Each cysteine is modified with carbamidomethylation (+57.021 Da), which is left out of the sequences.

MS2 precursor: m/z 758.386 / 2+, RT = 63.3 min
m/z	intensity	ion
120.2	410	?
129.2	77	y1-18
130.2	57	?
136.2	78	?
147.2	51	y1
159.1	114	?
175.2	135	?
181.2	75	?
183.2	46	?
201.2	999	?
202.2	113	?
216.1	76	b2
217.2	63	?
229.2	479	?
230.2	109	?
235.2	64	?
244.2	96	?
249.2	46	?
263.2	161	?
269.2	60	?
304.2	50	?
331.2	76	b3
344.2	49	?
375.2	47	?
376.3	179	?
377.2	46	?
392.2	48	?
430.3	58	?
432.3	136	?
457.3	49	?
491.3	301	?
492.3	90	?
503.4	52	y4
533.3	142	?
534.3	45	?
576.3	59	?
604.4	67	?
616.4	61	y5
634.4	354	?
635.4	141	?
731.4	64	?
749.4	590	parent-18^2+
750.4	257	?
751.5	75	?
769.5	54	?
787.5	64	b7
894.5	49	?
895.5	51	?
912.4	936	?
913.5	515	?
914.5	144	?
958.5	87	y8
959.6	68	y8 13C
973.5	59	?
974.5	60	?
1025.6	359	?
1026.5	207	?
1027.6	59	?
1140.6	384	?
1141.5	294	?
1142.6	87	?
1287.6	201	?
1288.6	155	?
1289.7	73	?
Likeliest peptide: SQDNLNDLLDQLK
Confidence: high, 90%
Mods: none | Matched intensity: 12% | Cleavages seen: 7 of 12 | Order not fixed by the main ion series: S1-Q2, N4-L5, N6-D7, D10-L12

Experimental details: Sample from Exaiptasia diaphana. Experimental condition: material: host tissue fraction (symbionts removed). Digestion: trypsin. MS2 spectra: HCD, acquired on Orbitrap Fusion Lumos. Fragment tolerance: 0.5 m/z.